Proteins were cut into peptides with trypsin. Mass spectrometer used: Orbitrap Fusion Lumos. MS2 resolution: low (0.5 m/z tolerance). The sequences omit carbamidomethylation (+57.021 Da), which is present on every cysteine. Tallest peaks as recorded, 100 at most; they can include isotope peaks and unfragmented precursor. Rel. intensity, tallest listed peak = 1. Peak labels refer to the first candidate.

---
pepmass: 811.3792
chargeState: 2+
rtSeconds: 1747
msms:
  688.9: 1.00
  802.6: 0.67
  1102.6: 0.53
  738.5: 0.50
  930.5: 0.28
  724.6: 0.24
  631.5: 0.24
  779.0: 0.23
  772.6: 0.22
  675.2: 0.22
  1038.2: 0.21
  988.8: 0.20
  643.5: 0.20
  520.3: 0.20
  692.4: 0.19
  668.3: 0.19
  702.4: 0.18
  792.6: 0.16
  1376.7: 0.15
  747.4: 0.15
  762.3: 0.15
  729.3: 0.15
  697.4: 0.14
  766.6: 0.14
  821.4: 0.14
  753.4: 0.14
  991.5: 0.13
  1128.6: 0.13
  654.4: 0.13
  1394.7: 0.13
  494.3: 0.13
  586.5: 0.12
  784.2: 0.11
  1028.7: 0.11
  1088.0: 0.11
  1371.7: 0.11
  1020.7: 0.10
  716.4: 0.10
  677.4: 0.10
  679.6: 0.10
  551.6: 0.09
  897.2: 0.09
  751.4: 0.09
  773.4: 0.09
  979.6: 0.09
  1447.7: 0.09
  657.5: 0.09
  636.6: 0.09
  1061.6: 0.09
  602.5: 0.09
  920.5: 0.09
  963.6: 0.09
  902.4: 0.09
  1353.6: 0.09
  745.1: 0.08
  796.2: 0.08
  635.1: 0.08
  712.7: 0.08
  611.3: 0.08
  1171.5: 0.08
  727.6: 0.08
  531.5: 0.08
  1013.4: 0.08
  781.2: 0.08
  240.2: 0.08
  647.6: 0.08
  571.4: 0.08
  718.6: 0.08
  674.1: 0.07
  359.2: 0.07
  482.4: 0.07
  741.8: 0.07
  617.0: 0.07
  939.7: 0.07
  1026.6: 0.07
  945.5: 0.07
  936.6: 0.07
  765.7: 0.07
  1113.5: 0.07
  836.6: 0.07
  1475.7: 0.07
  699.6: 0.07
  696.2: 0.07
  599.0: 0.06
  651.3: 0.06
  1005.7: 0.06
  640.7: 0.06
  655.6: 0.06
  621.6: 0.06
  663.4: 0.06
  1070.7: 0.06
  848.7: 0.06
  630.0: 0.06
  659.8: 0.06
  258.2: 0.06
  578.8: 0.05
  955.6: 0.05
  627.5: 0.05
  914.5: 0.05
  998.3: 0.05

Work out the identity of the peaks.
520.3 y4, 692.4 y6, 821.4 y7, 920.5 y8, 991.5 y9, 1128.6 y10, 1394.7 y12, 494.3 b4, 702.4 b6, 930.5 b8, 1102.6 b10, 1376.7 b12, 1475.7 b13, 738.5 b13++, 1447.7 a13, 688.9 b12++ or y12-H2O++, 802.6 prec-H2O++

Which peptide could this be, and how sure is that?
ARHEHAVEGDCNVK, 99%